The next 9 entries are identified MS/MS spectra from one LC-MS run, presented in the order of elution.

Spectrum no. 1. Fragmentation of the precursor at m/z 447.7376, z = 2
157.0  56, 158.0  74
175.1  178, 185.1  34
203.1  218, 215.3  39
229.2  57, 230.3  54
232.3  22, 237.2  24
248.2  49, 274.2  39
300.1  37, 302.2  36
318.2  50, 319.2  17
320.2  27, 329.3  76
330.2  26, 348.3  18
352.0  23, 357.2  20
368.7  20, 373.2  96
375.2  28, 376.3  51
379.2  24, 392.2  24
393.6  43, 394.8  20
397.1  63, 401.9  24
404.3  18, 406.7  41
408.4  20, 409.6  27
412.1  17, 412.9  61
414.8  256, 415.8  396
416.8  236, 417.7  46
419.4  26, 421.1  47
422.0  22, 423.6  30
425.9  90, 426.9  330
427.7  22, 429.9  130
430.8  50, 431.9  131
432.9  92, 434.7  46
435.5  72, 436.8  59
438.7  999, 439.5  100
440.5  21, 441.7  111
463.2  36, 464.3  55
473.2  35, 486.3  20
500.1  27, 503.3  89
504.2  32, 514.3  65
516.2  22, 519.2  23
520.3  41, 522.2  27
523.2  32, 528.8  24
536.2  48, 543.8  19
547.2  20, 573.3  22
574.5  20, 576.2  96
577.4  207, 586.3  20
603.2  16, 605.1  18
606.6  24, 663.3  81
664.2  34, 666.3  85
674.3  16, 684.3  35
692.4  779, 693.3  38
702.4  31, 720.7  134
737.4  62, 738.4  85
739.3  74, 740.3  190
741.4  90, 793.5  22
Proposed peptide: TTDGFVVR
Assignment confidence: high
Chemical formula: C39H63N11O13
Matched intensity: 37%
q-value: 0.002
Assigned peaks: 274.2: y2; 373.2: y3; 520.3: y4; 577.4: y5; 692.4: y6; 793.5: y7; 203.1: b2; 318.2: b3; 375.2: b4; 522.2: b5; 503.3: y4-NH3; 185.1: b2-H2O; 300.1: b3-H2O; 357.2: b4-H2O; 702.4: b7-H2O; 175.1: y1 or a2; 438.7: p-H2O++; 693.3: y6 isotope

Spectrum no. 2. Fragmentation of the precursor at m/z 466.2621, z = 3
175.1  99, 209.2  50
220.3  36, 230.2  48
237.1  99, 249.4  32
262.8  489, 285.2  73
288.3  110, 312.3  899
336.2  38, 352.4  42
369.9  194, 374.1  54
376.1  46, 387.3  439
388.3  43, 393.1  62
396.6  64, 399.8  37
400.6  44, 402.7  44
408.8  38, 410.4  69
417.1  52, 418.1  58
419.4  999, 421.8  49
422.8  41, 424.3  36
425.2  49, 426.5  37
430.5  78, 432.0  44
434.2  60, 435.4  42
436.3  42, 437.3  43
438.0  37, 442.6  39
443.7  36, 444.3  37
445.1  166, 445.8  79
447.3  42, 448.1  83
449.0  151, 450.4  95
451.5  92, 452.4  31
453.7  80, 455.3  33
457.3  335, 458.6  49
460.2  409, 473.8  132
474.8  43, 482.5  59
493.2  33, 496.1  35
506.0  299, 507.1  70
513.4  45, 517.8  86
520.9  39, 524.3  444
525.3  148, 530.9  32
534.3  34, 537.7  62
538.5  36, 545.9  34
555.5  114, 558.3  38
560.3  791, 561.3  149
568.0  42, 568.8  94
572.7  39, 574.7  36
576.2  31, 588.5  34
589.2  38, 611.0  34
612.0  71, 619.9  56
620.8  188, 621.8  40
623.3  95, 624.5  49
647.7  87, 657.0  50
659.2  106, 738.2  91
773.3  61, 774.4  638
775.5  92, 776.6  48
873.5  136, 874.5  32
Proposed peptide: [TMT6plex]-GSADVDVHVLR
Assignment confidence: high
Chemical formula: C57[13C]4H102N17[15N]O19
Matched intensity: 60%
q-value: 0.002
Peptide ends: one end was not made by the enzyme
Assigned peaks: 175.1: y1; 288.3: y2; 387.3: y3; 524.3: y4; 262.8: y4++; 623.3: y5; 312.3: y5++; 369.9: y6++; 419.4: y7++; 374.1: b2; 445.1: b3; 560.3: b4; 659.2: b5; 774.4: b6; 873.5: b7; 506.0: b8++; 555.5: b9++; 460.2: p-H2O+++; 388.3: y3 isotope; 525.3: y4 isotope; 561.3: b4 isotope; 775.5: b6 isotope; 874.5: b7 isotope

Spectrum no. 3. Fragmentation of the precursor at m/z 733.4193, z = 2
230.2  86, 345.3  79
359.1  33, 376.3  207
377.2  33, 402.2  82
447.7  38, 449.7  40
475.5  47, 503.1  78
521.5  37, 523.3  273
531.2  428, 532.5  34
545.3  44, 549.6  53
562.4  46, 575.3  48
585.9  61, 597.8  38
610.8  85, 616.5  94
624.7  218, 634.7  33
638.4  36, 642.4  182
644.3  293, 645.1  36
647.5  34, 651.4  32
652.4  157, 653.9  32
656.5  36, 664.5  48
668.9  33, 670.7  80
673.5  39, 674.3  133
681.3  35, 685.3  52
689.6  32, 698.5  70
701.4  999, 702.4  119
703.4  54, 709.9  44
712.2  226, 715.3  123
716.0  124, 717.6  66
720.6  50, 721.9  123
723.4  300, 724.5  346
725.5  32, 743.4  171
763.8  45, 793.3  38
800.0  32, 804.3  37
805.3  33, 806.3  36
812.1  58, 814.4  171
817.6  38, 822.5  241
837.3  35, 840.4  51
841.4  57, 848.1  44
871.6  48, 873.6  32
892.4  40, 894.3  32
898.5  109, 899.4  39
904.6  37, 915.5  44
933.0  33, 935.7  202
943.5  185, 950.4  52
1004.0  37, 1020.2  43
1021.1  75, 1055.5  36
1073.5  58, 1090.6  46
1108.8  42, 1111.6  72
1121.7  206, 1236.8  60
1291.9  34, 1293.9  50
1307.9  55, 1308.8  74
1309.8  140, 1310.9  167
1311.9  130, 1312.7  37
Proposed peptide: [TMT6plex]-DGEIVAQ[Deamidated]FK[TMT6plex]
Assignment confidence: high
Chemical formula: C61[13C]8H110N12[15N]2O20
Matched intensity: 38%
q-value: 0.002
Assigned peaks: 376.3: y1; 523.3: y2; 652.4: y3; 723.4: y4; 822.5: y5; 935.7: y6; 1121.7: y8; 345.3: b1; 402.2: b2; 531.2: b3; 644.3: b4; 743.4: b5; 814.4: b6; 943.5: b7; 1090.6: b8; 1073.5: b8-NH3; 915.5: a7; 724.5: p-H2O++; 377.2: y1 isotope; 645.1: b4 isotope

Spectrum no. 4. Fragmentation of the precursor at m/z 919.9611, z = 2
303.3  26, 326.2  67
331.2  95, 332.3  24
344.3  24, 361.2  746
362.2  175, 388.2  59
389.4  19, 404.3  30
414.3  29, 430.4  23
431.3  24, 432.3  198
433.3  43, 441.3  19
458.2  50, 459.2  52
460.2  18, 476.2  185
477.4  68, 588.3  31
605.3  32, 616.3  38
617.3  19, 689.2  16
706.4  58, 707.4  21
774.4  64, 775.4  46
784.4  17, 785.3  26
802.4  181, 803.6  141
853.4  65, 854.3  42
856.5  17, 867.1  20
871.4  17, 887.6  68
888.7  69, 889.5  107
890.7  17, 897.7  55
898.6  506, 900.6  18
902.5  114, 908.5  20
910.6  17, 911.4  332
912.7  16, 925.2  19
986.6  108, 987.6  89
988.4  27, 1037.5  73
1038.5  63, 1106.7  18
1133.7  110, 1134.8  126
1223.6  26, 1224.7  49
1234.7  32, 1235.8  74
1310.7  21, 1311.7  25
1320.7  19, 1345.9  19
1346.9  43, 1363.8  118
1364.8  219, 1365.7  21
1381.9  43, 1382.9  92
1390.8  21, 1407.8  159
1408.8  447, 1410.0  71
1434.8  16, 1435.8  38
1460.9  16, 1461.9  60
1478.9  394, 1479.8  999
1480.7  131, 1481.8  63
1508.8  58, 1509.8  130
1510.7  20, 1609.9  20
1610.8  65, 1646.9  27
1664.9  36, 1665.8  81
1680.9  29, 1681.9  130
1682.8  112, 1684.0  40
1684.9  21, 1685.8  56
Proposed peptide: [TMT6plex]-TTPSWIAFTEN[Deamidated]GER
Assignment confidence: high
Chemical formula: C79[13C]4H124N19[15N]O27
Matched intensity: 40%
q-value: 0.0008
Assigned peaks: 361.2: y3; 476.2: y4; 605.3: y5; 706.4: y6; 853.4: y7; 1037.5: y9; 1223.6: y10; 1310.7: y11; 1407.8: y12; 1508.8: y13; 331.2: b1; 432.3: b2; 616.3: b4; 802.4: b5; 986.6: b7; 1133.7: b8; 1234.7: b9; 1363.8: b10; 1478.9: b11; 1664.9: b13; 344.3: y3-NH3; 458.2: y4-H2O; 459.2: y4-NH3; 414.3: b2-H2O; 897.7: b6-H2O; 1461.9: b11-NH3; 1646.9: b13-H2O; 303.3: a1; 404.3: a2; 774.4: a5; 887.6: a6; 362.2: y3 isotope; 433.3: b2 isotope; 460.2: y4-NH3 isotope; 617.3: b4 isotope; 707.4: y6 isotope; 854.3: y7 isotope

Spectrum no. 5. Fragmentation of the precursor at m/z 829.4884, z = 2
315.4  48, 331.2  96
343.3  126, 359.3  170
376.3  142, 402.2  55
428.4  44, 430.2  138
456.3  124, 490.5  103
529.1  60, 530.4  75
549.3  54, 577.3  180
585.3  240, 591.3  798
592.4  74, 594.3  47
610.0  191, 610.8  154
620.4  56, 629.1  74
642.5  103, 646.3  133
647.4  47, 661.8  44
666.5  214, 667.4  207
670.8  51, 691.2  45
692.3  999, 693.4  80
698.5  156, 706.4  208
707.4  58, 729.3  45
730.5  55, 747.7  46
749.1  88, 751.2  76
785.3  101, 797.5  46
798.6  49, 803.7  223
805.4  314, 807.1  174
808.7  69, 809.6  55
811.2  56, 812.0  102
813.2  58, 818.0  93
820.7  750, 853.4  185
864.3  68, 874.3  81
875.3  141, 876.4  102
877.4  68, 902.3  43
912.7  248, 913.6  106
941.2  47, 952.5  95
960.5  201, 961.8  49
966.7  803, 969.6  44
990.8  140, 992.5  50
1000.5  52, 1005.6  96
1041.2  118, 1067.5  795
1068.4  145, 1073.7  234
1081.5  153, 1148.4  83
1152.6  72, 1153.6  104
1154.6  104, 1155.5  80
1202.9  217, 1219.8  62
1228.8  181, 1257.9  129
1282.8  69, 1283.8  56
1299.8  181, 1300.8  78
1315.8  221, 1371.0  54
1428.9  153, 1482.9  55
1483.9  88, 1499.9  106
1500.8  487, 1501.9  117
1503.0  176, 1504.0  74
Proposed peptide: [TMT6plex]-LLELSQSQELLR
Assignment confidence: high
Chemical formula: C70[13C]4H129N18[15N]O23
Matched intensity: 19%
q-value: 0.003
Peptide ends: one end was not made by the enzyme
Assigned peaks: 530.4: y4; 960.5: y8; 1073.7: y9; 1202.9: y10; 1315.8: y11; 343.3: b1; 456.3: b2; 585.3: b3; 698.5: b4; 785.3: b5; 1000.5: b7; 1257.9: b9; 1371.0: b10; 1483.9: b11; 315.4: a1; 820.7: p-H2O++

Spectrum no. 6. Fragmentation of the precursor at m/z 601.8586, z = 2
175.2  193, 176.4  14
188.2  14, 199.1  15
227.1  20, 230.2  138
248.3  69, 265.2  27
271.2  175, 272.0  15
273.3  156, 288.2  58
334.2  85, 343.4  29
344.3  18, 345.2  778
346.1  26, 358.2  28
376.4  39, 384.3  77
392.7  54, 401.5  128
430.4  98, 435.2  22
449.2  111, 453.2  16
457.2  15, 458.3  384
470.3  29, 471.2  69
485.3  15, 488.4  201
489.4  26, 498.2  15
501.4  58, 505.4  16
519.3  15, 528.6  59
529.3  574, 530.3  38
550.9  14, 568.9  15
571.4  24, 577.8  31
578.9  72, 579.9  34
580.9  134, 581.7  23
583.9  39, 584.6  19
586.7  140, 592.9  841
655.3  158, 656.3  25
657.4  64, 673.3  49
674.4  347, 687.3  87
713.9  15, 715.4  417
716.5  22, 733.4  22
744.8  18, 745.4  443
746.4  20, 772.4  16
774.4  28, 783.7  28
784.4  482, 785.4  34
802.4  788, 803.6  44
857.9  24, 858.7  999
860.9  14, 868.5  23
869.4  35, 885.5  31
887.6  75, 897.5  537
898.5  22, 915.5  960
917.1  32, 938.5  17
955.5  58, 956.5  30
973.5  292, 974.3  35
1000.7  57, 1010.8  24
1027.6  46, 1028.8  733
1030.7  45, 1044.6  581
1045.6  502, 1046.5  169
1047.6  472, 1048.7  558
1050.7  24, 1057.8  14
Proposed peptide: [TMT6plex]-DLAWSLLR
Assignment confidence: high
Chemical formula: C53[13C]4H92N13[15N]O14
Matched intensity: 60%
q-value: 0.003
Peptide ends: one end was not made by the enzyme
Assigned peaks: 175.2: y1; 288.2: y2; 401.5: y3; 488.4: y4; 674.4: y5; 745.4: y6; 858.7: y7; 345.2: b1; 458.3: b2; 529.3: b3; 715.4: b4; 802.4: b5; 915.5: b6; 271.2: y2-NH3; 384.3: y3-NH3; 470.3: y4-H2O; 657.4: y5-NH3; 784.4: b5-H2O; 897.5: b6-H2O; 430.4: a2; 501.4: a3; 887.6: a6; 592.9: p-H2O++; 489.4: y4 isotope; 530.3: b3 isotope; 716.5: b4 isotope; 746.4: y6 isotope; 785.4: b5-H2O isotope; 898.5: b6-H2O isotope

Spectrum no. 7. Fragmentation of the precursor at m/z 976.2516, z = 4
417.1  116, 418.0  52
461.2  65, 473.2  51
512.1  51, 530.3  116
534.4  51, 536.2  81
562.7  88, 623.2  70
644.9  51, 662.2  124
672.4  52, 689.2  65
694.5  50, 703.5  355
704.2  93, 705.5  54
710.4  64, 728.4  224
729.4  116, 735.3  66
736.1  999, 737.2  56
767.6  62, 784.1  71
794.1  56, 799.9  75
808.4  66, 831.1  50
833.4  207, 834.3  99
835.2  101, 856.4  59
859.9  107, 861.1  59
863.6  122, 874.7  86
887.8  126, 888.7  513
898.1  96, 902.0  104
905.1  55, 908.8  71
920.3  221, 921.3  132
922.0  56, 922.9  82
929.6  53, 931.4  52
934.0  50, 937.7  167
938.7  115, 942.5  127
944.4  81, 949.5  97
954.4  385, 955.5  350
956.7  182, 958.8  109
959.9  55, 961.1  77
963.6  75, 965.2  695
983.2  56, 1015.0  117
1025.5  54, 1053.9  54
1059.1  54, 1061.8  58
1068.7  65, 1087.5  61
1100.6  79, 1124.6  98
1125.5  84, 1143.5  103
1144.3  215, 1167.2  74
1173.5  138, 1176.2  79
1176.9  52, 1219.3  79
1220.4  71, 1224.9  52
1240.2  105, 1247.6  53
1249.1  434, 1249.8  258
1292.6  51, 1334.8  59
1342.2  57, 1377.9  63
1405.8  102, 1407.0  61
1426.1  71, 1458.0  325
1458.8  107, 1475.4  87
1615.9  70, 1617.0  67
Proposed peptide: [TMT6plex]-GATAPTPEPPADAPLPDTVVGPQDGPVGFSPAEC[Carbamidomethyl]K[TMT6plex] with an M+1 precursor
Assignment confidence: high
Chemical formula: C167[13C]8H272N40[15N]2O56S
Matched intensity: 34%
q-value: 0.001
Assigned peaks: 536.2: y2; 833.4: y5; 417.1: y5++; 920.3: y6; 1124.6: y8; 562.7: y8++; 887.8: y15++; 937.7: y16++; 1143.5: y20++; 1249.1: y22++; 530.3: b4; 728.4: b6; 954.4: b8; 1405.8: b13; 703.5: b13++; 965.2: b18++; 1015.0: b19++; 710.4: b6-H2O; 729.4: b6 isotope; 834.3: y5 isotope; 921.3: y6 isotope; 1125.5: y8 isotope

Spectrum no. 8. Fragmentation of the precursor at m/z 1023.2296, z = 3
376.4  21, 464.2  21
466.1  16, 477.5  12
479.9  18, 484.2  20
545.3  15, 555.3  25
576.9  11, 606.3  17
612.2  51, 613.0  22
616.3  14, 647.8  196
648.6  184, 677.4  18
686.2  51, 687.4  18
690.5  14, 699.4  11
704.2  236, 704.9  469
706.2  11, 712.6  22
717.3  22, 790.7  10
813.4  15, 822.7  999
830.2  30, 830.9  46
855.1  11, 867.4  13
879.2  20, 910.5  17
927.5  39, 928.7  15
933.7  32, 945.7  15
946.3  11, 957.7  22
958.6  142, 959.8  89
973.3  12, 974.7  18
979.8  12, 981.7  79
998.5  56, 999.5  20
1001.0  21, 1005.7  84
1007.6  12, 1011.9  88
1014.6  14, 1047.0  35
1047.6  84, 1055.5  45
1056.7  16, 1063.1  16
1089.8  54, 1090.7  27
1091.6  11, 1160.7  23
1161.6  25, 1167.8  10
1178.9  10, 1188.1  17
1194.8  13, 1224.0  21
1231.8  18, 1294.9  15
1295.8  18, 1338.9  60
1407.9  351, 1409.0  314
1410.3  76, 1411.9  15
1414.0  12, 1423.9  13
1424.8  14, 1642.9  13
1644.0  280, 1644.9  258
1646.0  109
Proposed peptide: [TMT6plex]-SPAMTPIAGPAAIPPM[Oxidation]SAAMPALAETK[TMT6plex] with an M+1 precursor
Assignment confidence: fairly high
Chemical formula: C130[13C]8H230N30[15N]2O39S3
Matched intensity: 36%
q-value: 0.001
Assigned peaks: 376.4: y1; 958.6: y7; 1089.8: y8; 1160.7: y9; 830.9: y14++; 717.3: b5; 927.5: b7; 998.5: b8; 1055.5: b9; 647.8: b12++; 1407.9: b13; 704.9: b13++; 928.7: b7 isotope; 959.8: y7 isotope; 999.5: b8 isotope; 1090.7: y8 isotope; 1409.0: b13 isotope

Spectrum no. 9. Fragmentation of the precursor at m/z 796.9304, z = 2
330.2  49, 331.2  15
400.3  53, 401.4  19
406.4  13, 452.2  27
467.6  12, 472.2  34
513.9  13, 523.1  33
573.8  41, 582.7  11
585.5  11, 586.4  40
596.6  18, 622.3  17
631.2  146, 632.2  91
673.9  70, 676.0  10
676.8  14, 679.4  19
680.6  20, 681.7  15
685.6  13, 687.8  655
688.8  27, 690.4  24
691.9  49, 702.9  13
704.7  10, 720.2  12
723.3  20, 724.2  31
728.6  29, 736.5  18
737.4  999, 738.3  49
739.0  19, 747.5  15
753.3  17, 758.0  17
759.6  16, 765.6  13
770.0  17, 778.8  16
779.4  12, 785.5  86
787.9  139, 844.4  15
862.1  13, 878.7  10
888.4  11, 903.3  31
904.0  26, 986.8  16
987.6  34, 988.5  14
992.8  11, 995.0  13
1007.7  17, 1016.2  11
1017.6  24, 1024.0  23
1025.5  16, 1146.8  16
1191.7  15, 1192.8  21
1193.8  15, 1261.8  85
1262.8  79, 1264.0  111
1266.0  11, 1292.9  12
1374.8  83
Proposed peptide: [TMT6plex]-AVWGFLNEDIVT
Assignment confidence: fairly high
Chemical formula: C72[13C]4H114N15[15N]O21
Matched intensity: 16%
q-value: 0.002
Peptide ends: one end was not made by the enzyme
Assigned peaks: 690.4: y6; 400.3: b2; 586.4: b3; 1017.6: b7; 1261.8: b9; 1374.8: b10; 785.5: y7-H2O; 787.9: p-H2O++; 401.4: b2 isotope; 1262.8: b9 isotope

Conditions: The sample comes from Paratrimastix pyriformis. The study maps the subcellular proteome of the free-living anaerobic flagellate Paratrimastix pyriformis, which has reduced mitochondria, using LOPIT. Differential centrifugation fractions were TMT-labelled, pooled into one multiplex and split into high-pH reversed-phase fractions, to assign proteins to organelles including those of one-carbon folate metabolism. Recorded for this sample: material: cells; tmt channels: differential centrifugation subcellular fractions (LOPIT). Proteins were proteolysed with trypsin. Acquired on Orbitrap Fusion with CID. Fragments were measured at unit resolution, so match them within 0.5 m/z.